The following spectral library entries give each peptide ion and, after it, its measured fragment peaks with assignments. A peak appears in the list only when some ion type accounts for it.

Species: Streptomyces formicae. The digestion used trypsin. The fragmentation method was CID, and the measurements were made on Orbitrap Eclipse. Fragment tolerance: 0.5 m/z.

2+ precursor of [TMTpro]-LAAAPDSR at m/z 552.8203
- 245.13 | 3 y2-NH3
- 262.14 | 59 y2
- 418.26 | 8 b1
- 489.29 | 4 b2
- 528.24 | 16 y5-NH3
- 543.86 | 10 precursor-H2O++
- 560.38 | 4 b3
- 631.39 | 12 b4
- 687.39 | 6 y7
- 843.47 | 100 b6
- 844.48 | 5 b6 isotope
Match confidence: very strong